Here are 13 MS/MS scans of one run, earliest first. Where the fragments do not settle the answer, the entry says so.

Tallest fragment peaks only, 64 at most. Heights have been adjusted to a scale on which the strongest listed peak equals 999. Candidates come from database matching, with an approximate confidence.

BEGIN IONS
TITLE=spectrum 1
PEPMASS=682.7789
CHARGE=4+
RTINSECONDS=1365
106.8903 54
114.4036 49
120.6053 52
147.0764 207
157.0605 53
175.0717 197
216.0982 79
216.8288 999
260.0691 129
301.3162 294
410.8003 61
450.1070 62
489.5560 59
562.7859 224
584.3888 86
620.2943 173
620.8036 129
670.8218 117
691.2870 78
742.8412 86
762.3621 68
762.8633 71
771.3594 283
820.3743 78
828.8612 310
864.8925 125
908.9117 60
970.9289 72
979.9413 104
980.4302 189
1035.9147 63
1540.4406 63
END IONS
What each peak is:
| m/z | ion |
|---|---|
| 584.3888 | y5 |
| 562.7859 | y10^2 |
| 620.2943 | y11^2 +N[Deamidated] |
| 670.8218 | y12^2 +T |
| 742.8412 | y14^2 +GS |
| 771.3594 | y15^2 +G |
| 828.8612 | y16^2 +D |
| 979.9413 | y20^2 |
| 175.0717 | b2 +SS |
| 762.3621 | y15-H2O^2 |
| 820.3743 | y16-NH3^2 |
| 970.9289 | y20-H2O^2 |
| 157.0605 | b2-H2O |
| 260.0691 | b3-H2O |
| 147.0764 | a2 |
| 216.0982 | internal-SQ |
| 762.8633 | y15-H2O^2+i |
Interpretation: SSCSSCSQSGSADGGSTN[Deamidated]GCNHERAPLK, fairly confident
Protein match: Small G protein signaling modulator 1 (Sgsm1, Q8BPQ7); Location: 454-481; Taxon: Mus musculus; Precursor neutral mass: 2727.086 Da

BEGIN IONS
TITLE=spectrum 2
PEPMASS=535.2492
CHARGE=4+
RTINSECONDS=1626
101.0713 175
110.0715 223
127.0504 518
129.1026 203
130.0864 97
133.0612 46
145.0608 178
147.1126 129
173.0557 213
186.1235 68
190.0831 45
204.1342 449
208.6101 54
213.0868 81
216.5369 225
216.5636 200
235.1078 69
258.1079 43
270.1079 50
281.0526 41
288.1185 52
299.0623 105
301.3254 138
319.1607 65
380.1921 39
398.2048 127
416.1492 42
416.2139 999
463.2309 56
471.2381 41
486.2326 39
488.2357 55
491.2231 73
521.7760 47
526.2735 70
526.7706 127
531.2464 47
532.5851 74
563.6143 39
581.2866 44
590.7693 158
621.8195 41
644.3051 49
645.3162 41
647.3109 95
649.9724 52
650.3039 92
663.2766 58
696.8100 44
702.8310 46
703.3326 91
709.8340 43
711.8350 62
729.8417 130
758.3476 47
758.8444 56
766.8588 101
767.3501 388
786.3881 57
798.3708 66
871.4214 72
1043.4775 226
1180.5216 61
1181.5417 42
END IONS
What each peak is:
| m/z | ion |
|---|---|
| 147.1126 | y1 +K |
| 204.1342 | y2 +G |
| 319.1607 | y3 +N[Deamidated] |
| 416.2139 | y4 +P |
| 208.6101 | y4^2 |
| 729.8417 | y13^2 |
| 798.3708 | y14^2 +H |
| 532.5851 | y14^3 |
| 173.0557 | b2 +GD |
| 129.1026 | y1-H2O |
| 130.0864 | y1-NH3 |
| 186.1235 | y2-H2O |
| 398.2048 | y4-H2O |
| 663.2766 | b6-NH3 |
| 145.0608 | a2 |
| 270.1079 | internal-PN[Deamidated]G |
| 380.1921 | internal-ELH |
| 101.0713 | Imm-Q |
| 110.0715 | Imm-H |
Interpretation: GDQELHGDQTRIQEDPN[Deamidated]GK, fairly confident
Protein match: Cell adhesion molecule 3 (Cadm3, Q99N28); Location: 166-184; Taxon: Mus musculus; Precursor neutral mass: 2136.968 Da

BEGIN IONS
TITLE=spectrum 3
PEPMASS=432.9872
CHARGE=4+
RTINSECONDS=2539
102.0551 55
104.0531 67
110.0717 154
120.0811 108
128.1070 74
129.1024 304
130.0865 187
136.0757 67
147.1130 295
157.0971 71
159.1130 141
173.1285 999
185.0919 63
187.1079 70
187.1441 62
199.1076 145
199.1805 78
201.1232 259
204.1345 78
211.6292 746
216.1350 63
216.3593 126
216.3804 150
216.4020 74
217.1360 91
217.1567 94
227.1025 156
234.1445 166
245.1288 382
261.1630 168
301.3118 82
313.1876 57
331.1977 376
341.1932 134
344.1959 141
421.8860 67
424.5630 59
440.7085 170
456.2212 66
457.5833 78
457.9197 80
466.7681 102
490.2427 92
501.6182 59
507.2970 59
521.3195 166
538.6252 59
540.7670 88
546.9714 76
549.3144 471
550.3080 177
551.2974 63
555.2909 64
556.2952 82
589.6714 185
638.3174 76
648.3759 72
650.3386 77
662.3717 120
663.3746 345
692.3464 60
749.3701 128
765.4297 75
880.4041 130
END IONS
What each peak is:
| m/z | ion |
|---|---|
| 147.1130 | y1 +K |
| 234.1445 | y2 +S |
| 331.1977 | y3 +P |
| 501.6182 | y13^3 |
| 227.1025 | b2 +PE |
| 556.2952 | b9^2 |
| 650.3386 | b11^2 +ST |
| 129.1024 | y1-H2O |
| 130.0865 | y1-NH3 |
| 216.1350 | y2-H2O |
| 313.1876 | y3-H2O |
| 157.0971 | y3-H2O^2 |
| 199.1076 | a2 |
| 102.0551 | Imm-E |
| 120.0811 | Imm-F |
Interpretation: PEFNIRKPESTVPSK, fairly confident
Protein match: Intracellular hyaluronan-binding protein 4 (Habp4, Q9JKS5); Location: 305-319; Taxon: Mus musculus; Precursor neutral mass: 1727.920 Da

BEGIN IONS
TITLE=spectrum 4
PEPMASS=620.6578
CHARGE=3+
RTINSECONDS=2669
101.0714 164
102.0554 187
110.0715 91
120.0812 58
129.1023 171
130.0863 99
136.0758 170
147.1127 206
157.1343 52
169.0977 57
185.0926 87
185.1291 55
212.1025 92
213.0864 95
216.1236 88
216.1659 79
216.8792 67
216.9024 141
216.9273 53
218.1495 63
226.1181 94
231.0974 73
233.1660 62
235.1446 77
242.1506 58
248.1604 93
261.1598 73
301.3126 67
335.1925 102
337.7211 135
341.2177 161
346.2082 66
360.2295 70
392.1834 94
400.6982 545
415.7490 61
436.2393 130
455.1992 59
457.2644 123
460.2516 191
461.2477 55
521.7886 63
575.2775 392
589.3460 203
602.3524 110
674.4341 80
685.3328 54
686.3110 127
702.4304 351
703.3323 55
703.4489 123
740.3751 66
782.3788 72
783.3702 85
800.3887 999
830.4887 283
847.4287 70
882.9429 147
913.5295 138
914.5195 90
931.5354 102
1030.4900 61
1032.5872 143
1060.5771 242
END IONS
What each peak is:
| m/z | ion |
|---|---|
| 147.1127 | y1 +K |
| 218.1495 | y2 +A |
| 346.2082 | y3 +Q |
| 460.2516 | y4 +N |
| 575.2775 | y5 +N[Deamidated] |
| 703.3323 | y6 +Q |
| 800.3887 | y7 +P |
| 400.6982 | y7^2 |
| 589.3460 | b5 |
| 702.4304 | b6 +L |
| 830.4887 | b7 +Q |
| 415.7490 | b7^2 |
| 931.5354 | b8 +T |
| 1060.5771 | b9 +E |
| 129.1023 | y1-H2O |
| 130.0863 | y1-NH3 |
| 686.3110 | y6-NH3 |
| 783.3702 | y7-NH3 |
| 392.1834 | y7-NH3^2 |
| 913.5295 | b8-H2O |
| 457.2644 | b8-H2O^2 |
| 521.7886 | b9-H2O^2 |
| 235.1446 | a2 |
| 674.4341 | a6 |
| 1032.5872 | a9 |
| 213.0864 | internal-TE-H2O |
| 226.1181 | internal-PQ |
| 231.0974 | internal-TE |
| 242.1506 | internal-LQ |
| 101.0714 | Imm-Q |
| 102.0554 | Imm-E |
| 136.0758 | Imm-Y |
Interpretation: YVRGLLQTEPQN[Deamidated]NQAK, fairly confident; YVRGLLQTEPQNN[Deamidated]QAK, doubtful
Too few site-determining ions to place the modification firmly.
Protein match: Mitochondrial fission 1 protein (Fis1, Q9CQ92); Location: 93-108; Taxon: Mus musculus; Precursor neutral mass: 1858.952 Da

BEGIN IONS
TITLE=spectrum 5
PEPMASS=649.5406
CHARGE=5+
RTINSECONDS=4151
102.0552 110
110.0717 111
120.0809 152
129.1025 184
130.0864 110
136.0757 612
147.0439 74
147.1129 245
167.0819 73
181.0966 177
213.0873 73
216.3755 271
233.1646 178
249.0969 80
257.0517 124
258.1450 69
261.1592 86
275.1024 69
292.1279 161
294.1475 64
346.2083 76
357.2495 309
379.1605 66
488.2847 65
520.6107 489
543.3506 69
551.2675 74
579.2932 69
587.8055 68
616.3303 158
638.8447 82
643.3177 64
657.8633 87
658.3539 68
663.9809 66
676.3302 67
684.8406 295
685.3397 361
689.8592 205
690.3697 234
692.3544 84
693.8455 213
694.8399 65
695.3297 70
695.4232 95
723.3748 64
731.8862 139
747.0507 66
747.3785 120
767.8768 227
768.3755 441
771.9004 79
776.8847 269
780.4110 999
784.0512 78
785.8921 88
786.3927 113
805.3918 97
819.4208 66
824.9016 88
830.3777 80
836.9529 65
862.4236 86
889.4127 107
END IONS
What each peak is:
| m/z | ion |
|---|---|
| 147.1129 | y1 +K |
| 346.2083 | y3 +AQ |
| 638.8447 | y12^2 |
| 731.8862 | y13^2 +W |
| 780.4110 | y14^2 +P |
| 520.6107 | y14^3 |
| 836.9529 | y15^2 +I |
| 690.3697 | y19^3 |
| 692.3544 | b6 |
| 587.8055 | b11^2 |
| 693.8455 | b13^2 +PD |
| 785.8921 | b15^2 +PS |
| 685.3397 | b19^3 |
| 129.1025 | y1-H2O |
| 130.0864 | y1-NH3 |
| 258.1450 | y2-NH3 |
| 723.3748 | y13-NH3^2 |
| 771.9004 | y14-NH3^2 |
| 249.0969 | b2-NH3 |
| 579.2932 | b11-NH3^2 |
| 684.8406 | b13-H2O^2 |
| 776.8847 | b15-H2O^2 |
| 213.0873 | internal-PD |
| 110.0717 | Imm-H |
| 786.3927 | b15^2+i |
Interpretation: QHGQQLPRASAPDPSIPWSRSTDGTILAQK isolated at M+1, fairly confident
Protein match: Metabotropic glycine receptor (Gpr158, Q8C419); Location: 44-73; Taxon: Mus musculus; Precursor neutral mass: 3242.667 Da (M+1 peak)

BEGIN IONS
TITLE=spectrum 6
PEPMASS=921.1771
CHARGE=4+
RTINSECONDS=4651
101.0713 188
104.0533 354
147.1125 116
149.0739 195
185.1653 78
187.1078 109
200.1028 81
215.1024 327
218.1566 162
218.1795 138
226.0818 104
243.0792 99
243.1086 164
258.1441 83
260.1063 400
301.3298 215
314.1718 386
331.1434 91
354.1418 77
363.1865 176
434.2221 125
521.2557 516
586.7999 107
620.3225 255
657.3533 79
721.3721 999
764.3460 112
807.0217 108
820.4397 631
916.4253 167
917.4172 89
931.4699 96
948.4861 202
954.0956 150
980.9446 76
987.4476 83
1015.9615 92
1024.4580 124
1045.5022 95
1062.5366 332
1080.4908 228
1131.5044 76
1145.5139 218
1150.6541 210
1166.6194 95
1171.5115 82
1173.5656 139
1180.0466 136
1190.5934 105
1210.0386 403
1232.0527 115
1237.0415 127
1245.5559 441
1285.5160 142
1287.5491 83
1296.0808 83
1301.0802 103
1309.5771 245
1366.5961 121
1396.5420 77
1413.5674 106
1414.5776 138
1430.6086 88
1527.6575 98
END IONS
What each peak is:
| m/z | ion |
|---|---|
| 147.1125 | y1 +K |
| 363.1865 | y3 +SE |
| 434.2221 | y4 +A |
| 521.2557 | y5 +S |
| 620.3225 | y6 +V |
| 721.3721 | y7 +T |
| 820.4397 | y8 +V |
| 948.4861 | y9 +Q |
| 1062.5366 | y10 +N |
| 1190.5934 | y11 +Q |
| 260.1063 | b2 +MQ |
| 331.1434 | b3 +A |
| 916.4253 | b14^2 |
| 1024.4580 | b16^2 +SE |
| 1145.5139 | b18^2 +NQ |
| 1210.0386 | b19^2 +E |
| 807.0217 | b19^3 |
| 1245.5559 | b20^2 +A |
| 1309.5771 | b21^2 +Q |
| 1366.5961 | b22^2 +N |
| 954.0956 | b23^3 +Q |
| 258.1441 | y2-H2O |
| 931.4699 | y9-NH3 |
| 1045.5022 | y10-NH3 |
| 1173.5656 | y11-NH3 |
| 586.7999 | y11-H2O^2 |
| 243.0792 | b2-NH3 |
| 1237.0415 | b20-NH3^2 |
| 1301.0802 | b21-NH3^2 |
| 187.1078 | internal-VS |
| 200.1028 | internal-QA |
| 243.1086 | internal-NQ |
| 101.0713 | Imm-Q |
| 104.0533 | Imm-M |
Interpretation: MQAEWEEMARRNWISENQEAQNQVTVSASEK isolated at M+2, confident
Protein match: PEX5-related protein (Pex5l, Q8C437); Location: 224-254; Taxon: Mus musculus; Precursor neutral mass: 3680.679 Da (M+2 peak)

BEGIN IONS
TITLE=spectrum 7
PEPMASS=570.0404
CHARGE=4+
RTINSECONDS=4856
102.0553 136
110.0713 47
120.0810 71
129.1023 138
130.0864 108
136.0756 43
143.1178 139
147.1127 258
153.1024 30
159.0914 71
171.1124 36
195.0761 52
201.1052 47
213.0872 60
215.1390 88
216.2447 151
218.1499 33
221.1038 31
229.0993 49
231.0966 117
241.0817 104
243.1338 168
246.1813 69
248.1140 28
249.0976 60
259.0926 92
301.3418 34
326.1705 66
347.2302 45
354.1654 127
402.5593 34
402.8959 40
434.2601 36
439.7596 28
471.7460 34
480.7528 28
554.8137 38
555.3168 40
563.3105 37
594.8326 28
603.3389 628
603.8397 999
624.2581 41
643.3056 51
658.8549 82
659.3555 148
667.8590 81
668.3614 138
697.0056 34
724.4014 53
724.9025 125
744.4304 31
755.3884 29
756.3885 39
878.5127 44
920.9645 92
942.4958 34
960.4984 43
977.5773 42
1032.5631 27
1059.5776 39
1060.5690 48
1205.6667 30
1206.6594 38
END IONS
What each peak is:
| m/z | ion |
|---|---|
| 147.1127 | y1 +K |
| 246.1813 | y2 +V |
| 347.2302 | y3 +T |
| 434.2601 | y4 +S |
| 920.9645 | y15^2 |
| 171.1124 | b2 +GL |
| 129.1023 | y1-H2O |
| 130.0864 | y1-NH3 |
| 153.1024 | b2-H2O |
| 755.3884 | b13-H2O^2 |
| 143.1178 | a2 |
| 102.0553 | Imm-E |
| 110.0713 | Imm-H |
| 120.0810 | Imm-F |
| 136.0756 | Imm-Y |
| 159.0914 | Imm-W |
Interpretation: GLQHPNIVRFYDSWESTVK isolated at M+1, leaning; GLQ[Deamidated]HPNIVRFYDSWESTVK, doubtful
The 1 Da shift has two readings: isotope or deamidation.
Protein match: Serine/threonine-protein kinase WNK1 (Wnk1, P83741); Location: 274-292; Taxon: Mus musculus; Precursor neutral mass: 2276.132 Da (M+1 peak)

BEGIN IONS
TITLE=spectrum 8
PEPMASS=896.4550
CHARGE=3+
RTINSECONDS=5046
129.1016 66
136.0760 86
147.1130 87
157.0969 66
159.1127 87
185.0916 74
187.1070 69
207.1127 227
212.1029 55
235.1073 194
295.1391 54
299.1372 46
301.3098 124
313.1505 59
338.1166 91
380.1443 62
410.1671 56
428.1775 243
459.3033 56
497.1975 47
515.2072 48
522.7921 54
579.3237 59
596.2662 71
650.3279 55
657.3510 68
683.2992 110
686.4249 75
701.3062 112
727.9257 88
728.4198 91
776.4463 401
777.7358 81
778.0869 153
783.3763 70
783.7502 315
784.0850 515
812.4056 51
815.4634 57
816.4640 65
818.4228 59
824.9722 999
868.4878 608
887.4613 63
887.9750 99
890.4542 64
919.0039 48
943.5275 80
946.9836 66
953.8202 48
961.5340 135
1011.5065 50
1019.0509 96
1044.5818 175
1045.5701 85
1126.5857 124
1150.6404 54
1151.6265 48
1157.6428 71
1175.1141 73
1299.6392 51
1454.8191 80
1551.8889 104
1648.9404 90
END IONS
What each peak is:
| m/z | ion |
|---|---|
| 147.1130 | y1 +K |
| 459.3033 | y4 +GRV |
| 686.4249 | y6 +NL |
| 815.4634 | y7 +E |
| 943.5275 | y8 +Q |
| 1044.5818 | y9 +T |
| 522.7921 | y9^2 |
| 1157.6428 | y10 +I |
| 1454.8191 | y13 +PSI |
| 727.9257 | y13^2 |
| 1551.8889 | y14 +P |
| 776.4463 | y14^2 |
| 1648.9404 | y15 +P |
| 824.9722 | y15^2 |
| 868.4878 | y16^2 +S |
| 961.5340 | y18^2 +SV |
| 1019.0509 | y19^2 +D |
| 1126.5857 | y22^2 +GGT |
| 1175.1141 | y23^2 +P |
| 783.7502 | y23^3 |
| 235.1073 | b2 +SF |
| 338.1166 | b3 +C |
| 129.1016 | y1-H2O |
| 816.4640 | y15-NH3^2 |
| 207.1127 | a2 |
| 890.4542 | parent-NH3^3 |
| 157.0969 | internal-SP-CO |
| 159.1127 | internal-SV-CO |
| 185.0916 | internal-SP |
| 187.1070 | internal-SV |
| 212.1029 | internal-PGG |
| 313.1505 | internal-PGGT |
| 428.1775 | internal-PGGTD |
| 515.2072 | internal-PGGTDS |
| 784.0850 | y23^3+i |
Interpretation: SFCPGGTDSVSPPPSIITQENLGRVK isolated at M+1, confident
Protein match: (E3-independent) E2 ubiquitin-conjugating enzyme UBE2O (Ube2o, Q6ZPJ3); Location: 307-332; Taxon: Mus musculus; Precursor neutral mass: 2686.343 Da (M+1 peak)

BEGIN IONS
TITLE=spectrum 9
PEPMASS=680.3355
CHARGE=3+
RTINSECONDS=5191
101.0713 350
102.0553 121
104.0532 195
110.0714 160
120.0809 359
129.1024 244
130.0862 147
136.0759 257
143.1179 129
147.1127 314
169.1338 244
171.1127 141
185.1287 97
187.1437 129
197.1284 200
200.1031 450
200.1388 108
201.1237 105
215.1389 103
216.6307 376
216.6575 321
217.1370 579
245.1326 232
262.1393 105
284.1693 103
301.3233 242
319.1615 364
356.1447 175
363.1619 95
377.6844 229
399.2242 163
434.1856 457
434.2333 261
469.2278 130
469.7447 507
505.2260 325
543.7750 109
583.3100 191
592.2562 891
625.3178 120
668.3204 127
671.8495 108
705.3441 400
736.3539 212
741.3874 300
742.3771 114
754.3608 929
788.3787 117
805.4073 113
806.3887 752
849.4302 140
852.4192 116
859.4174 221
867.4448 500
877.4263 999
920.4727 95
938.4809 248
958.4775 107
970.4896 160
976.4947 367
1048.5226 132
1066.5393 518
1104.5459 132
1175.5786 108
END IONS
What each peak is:
| m/z | ion |
|---|---|
| 147.1127 | y1 +K |
| 284.1693 | y2 +H |
| 741.3874 | y7 |
| 970.4896 | y9 +TQ |
| 245.1326 | b2 +ML |
| 129.1024 | y1-H2O |
| 130.0862 | y1-NH3 |
| 852.4192 | y8-NH3 |
| 217.1370 | a2 |
| 101.0713 | Imm-Q |
| 102.0553 | Imm-E |
| 104.0532 | Imm-M |
| 110.0714 | Imm-H |
| 120.0809 | Imm-F |
| 136.0759 | Imm-Y |
Interpretation: MLAQYVESFTQGSIEAHK, leaning
Precursor neutral mass: 2037.985 Da

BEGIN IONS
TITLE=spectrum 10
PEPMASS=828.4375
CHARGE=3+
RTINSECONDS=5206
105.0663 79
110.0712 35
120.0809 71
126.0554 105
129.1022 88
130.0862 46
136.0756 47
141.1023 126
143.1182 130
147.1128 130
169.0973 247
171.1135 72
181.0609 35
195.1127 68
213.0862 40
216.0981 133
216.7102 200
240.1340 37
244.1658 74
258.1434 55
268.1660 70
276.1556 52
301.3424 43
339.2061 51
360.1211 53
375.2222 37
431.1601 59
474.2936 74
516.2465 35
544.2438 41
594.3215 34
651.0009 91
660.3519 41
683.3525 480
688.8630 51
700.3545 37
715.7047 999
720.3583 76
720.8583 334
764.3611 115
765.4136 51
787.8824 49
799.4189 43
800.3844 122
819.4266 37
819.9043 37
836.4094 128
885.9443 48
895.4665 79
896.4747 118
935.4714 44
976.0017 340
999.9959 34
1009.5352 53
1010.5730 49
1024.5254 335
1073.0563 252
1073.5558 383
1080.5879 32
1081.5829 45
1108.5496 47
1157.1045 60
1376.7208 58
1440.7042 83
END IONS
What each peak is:
| m/z | ion |
|---|---|
| 147.1128 | y1 +K |
| 276.1556 | y2 +E |
| 375.2222 | y3 +V |
| 474.2936 | y4 +V |
| 660.3519 | y6 +AD |
| 976.0017 | y17^2 |
| 1024.5254 | y18^2 +P |
| 1073.0563 | y19^2 +P |
| 1157.1045 | y21^2 +PA |
| 171.1135 | b2 +AV |
| 268.1660 | b3 +P |
| 339.2061 | b4 +A |
| 129.1022 | y1-H2O |
| 130.0862 | y1-NH3 |
| 258.1434 | y2-H2O |
| 143.1182 | a2 |
| 120.0809 | Imm-F |
| 136.0756 | Imm-Y |
| 1073.5558 | y19^2+i |
Interpretation: AVPAPPPTSPRSQYNFIADVVEK, fairly confident
Protein match: Serine protease HTRA2, mitochondrial (Htra2, Q9JIY5); Location: 134-156; Taxon: Mus musculus; Precursor neutral mass: 2482.291 Da; Termini: one end was not made by the enzyme

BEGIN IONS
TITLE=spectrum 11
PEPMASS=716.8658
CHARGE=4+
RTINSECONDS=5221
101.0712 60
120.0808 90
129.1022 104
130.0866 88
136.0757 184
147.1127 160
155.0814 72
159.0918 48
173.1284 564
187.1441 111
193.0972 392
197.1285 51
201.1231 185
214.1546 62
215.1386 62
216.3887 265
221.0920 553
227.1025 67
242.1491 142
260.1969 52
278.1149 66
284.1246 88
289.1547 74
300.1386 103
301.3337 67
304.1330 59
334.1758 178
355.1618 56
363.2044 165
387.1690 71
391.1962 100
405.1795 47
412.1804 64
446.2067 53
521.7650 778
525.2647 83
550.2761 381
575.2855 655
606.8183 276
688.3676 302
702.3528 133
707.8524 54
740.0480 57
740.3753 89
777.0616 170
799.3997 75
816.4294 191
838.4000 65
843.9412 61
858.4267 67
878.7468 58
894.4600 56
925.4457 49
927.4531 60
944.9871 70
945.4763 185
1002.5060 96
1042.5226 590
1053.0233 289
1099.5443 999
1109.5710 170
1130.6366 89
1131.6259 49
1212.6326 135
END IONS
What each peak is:
| m/z | ion |
|---|---|
| 147.1127 | y1 +K |
| 1130.6366 | y10 |
| 843.9412 | y15^2 |
| 894.4600 | y16^2 +T |
| 944.9871 | y17^2 +T |
| 1002.5060 | y18^2 +D |
| 1053.0233 | y19^2 +T |
| 702.3528 | y19^3 |
| 1109.5710 | y20^2 +I |
| 740.0480 | y20^3 |
| 201.1231 | b2 +SI |
| 304.1330 | b3 +C |
| 405.1795 | b4 +T |
| 129.1022 | y1-H2O |
| 130.0866 | y1-NH3 |
| 387.1690 | b4-H2O |
| 173.1284 | a2 |
| 300.1386 | internal-PAM |
| 446.2067 | internal-CTLQ |
| 101.0712 | Imm-Q |
| 120.0808 | Imm-F |
Interpretation: SICTLQITDTTGSHQFPAMQRLSISK isolated at M+1, fairly confident
Protein match: GTP-binding protein Di-Ras2 (Diras2, Q5PR73); Location: 53-78; Taxon: Mus musculus; Precursor neutral mass: 2863.434 Da (M+1 peak)

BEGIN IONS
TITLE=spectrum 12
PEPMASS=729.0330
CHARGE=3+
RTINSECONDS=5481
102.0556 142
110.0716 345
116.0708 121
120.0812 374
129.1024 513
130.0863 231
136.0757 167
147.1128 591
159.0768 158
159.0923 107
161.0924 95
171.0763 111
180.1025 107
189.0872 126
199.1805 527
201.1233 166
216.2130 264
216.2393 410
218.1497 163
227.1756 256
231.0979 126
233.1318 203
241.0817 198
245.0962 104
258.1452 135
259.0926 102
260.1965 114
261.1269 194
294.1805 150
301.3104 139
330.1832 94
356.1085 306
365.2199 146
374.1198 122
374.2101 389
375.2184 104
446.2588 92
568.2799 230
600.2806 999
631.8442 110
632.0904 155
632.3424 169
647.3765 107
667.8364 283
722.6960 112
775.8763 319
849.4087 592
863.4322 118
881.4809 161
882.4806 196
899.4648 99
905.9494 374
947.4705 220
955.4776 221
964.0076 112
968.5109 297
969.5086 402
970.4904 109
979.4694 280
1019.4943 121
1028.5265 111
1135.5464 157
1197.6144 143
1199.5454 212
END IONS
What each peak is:
| m/z | ion |
|---|---|
| 147.1128 | y1 +K |
| 218.1497 | y2 +A |
| 365.2199 | y3 +F |
| 667.8364 | y12^2 |
| 775.8763 | y14^2 +TD |
| 849.4087 | y15^2 +F |
| 905.9494 | y16^2 +L |
| 979.4694 | y17^2 +M[Oxidation] |
| 227.1756 | b2 +II |
| 374.2101 | b3 +M[Oxidation] |
| 1019.4943 | b18^2 |
| 129.1024 | y1-H2O |
| 130.0863 | y1-NH3 |
| 201.1233 | y2-NH3 |
| 947.4705 | y17-CH4SO^2 |
| 199.1805 | a2 |
| 722.6960 | parent-H2O^3 |
| 102.0556 | Imm-E |
| 120.0812 | Imm-F |
Interpretation: IIM[Oxidation]LFTDGGEERAQEIFAK isolated at M+1, fairly confident
Protein match: Voltage-dependent calcium channel subunit alpha-2/delta-1 (Cacna2d1, O08532); Location: 357-375; Taxon: Mus musculus; Precursor neutral mass: 2184.077 Da (M+1 peak)

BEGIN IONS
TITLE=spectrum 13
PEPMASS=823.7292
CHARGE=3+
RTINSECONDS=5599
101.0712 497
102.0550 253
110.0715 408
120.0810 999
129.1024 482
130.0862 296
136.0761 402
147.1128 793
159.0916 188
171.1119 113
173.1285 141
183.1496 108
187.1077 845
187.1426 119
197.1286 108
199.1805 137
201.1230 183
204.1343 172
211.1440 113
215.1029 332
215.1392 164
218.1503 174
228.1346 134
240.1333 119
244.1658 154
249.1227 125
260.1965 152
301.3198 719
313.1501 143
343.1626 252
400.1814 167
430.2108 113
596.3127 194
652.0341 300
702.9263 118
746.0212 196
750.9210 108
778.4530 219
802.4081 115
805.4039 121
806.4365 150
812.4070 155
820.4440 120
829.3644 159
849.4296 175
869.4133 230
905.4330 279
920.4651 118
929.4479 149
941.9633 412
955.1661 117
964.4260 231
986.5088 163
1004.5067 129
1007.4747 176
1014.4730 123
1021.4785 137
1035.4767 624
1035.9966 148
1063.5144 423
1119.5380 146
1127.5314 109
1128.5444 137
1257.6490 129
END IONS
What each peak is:
| m/z | ion |
|---|---|
| 147.1128 | y1 +K |
| 218.1503 | y2 +A |
| 820.4440 | y8 |
| 941.9633 | y18^2 |
| 1063.5144 | y20^2 +GW |
| 1127.5314 | y21^2 +Q |
| 215.1029 | b2 +DV |
| 343.1626 | b3 +Q |
| 400.1814 | b4 +G |
| 129.1024 | y1-H2O |
| 130.0862 | y1-NH3 |
| 201.1230 | y2-NH3 |
| 187.1077 | a2 |
| 101.0712 | Imm-Q |
| 102.0550 | Imm-E |
| 120.0810 | Imm-F |
| 159.0916 | Imm-W |
Interpretation: DVQGWGENDRGVSFTFGAEVVAK isolated at M+1, fairly confident
Protein match: Serine/threonine-protein phosphatase PP1-alpha catalytic subunit (Ppp1ca, P62137); Location: 212-234; Taxon: Mus musculus; Precursor neutral mass: 2468.166 Da (M+1 peak)

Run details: The sample originates from Mus musculus. Sample conditions: strain: C57BL/10J; extract: SDS lysate, MED FASP LysC and trypsin digest. Protease for the digest: trypsin. For these measurements the instrument was Q Exactive HF and fragmentation was done by HCD.